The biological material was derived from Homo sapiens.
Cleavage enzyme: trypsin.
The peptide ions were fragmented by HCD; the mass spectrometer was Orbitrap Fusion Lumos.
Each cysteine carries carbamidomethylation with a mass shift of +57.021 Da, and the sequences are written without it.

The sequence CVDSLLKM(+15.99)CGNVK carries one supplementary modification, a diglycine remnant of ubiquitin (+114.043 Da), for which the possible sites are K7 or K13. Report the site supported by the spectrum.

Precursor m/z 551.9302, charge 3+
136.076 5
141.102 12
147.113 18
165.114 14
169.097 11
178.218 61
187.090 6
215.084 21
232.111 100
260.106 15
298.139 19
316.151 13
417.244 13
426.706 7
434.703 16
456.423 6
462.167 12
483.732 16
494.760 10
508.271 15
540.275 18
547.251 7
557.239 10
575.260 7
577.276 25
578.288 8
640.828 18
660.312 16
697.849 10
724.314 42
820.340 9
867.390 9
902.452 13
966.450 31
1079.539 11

The position is K7, as in CVDSLLK(+114.04)M(+15.99)CGNVK. Putting the modification on K7 matches y1 at 147.113, y5 at 577.276 and y6 at 724.314; putting it on K13 does not.

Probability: 99%
Peaks accounted for: 147.113 y1, 417.244 y4, 577.276 y5, 724.314 y6, 966.450 y7, 483.732 y7++, 1079.539 y8, 540.275 y8++, 697.849 y11++, 260.106 b2, 462.167 b4, 575.260 b5, 660.312 y6-CH4SO, 902.452 y7-CH4SO, 508.271 y8-CH4SO++, 557.239 b5-H2O, 232.111 a2, 298.139 internal DSL-H2O, 316.151 internal DSL